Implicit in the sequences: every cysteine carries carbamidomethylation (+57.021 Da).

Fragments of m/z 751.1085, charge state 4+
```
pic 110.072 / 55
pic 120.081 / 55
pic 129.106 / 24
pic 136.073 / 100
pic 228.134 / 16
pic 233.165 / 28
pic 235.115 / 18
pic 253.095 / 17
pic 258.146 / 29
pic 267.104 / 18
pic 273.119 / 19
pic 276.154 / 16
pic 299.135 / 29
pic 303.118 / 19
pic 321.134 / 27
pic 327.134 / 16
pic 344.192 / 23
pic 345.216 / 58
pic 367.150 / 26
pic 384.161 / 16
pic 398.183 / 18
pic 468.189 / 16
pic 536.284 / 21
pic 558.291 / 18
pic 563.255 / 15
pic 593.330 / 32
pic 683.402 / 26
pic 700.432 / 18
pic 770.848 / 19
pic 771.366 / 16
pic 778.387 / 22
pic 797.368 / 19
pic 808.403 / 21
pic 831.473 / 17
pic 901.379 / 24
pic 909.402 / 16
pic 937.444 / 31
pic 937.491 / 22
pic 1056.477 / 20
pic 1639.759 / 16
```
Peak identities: 276.154 y(2)+, 593.330 y(5)+, 937.444 y(8)+, 468.189 b(4)+, 901.379 b(8)+, 770.848 b(14)++, 1639.759 b(15)+, 258.146 y(2)-H2O+, 321.134 b(3)-H2O+, 228.134 IN internal, 273.119 SQG internal, 327.134 YY internal, 110.072 imm H, 120.081 imm F, 136.073 imm Y
Potential peptides: {"NSHETQFGINHFAGVVYYESQGFLEK": "90%"}
PTMs: none; Molecular formula: C137H193N35O42; Precursor mass error: +0.2 ppm; Precursor neutral mass: 3000.405 Da

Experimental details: Species: Mus musculus. Recorded for this sample: material: testis; genotype: PRSS37-EGFP knock-in heterozygous; extract: anti-GFP immunoprecipitation. Protease: trypsin. Recorded on TripleTOF 5600.